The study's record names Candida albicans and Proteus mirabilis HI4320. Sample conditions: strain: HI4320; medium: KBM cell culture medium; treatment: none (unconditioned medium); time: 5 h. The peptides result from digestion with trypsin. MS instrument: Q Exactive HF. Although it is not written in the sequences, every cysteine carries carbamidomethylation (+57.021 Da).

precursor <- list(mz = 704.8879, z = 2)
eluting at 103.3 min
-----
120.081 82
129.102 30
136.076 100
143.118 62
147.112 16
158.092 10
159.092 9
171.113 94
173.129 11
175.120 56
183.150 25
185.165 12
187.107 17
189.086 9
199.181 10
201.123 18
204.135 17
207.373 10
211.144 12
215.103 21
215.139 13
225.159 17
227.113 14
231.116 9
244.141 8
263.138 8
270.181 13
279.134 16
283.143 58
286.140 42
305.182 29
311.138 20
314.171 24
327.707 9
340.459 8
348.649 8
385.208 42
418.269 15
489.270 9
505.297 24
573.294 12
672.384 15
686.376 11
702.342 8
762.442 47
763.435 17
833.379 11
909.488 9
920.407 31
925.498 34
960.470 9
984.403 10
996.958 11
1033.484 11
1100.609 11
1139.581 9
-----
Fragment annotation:
  147.11 y1 +K
  204.14 y2 +G
  305.18 y3 +T
  418.27 y4 +L
  505.30 y5 +S
  762.44 y8 +GSL
  925.50 y9 +Y
  1139.58 y11 +DV
  171.11 b2 +VA
  270.18 b3 +V
  385.21 b4 +D
  129.10 y1-H2O
  187.11 y2-NH3
  143.12 a2
  173.13 int SL-CO
  201.12 int SL
  215.10 int VD
  215.14 int LT
  263.14 int VY
  286.14 int AVD
  314.17 int VDV
  136.08 imm. Y
Likeliest peptide: VAVDVYGSLSLTGK (secure, 99%)
Theoretical neutral mass: 1407.7609 Da
Precursor error: +0.2 ppm
Bond coverage: 10 of 13
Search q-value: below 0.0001
Source protein: L-serine dehydratase (sdaA, B4EYC1)
Position in protein: 45-58
Organism: Proteus mirabilis
Observed mass: 1407.761 Da
Order taken from the database: V1-A2, G7-L9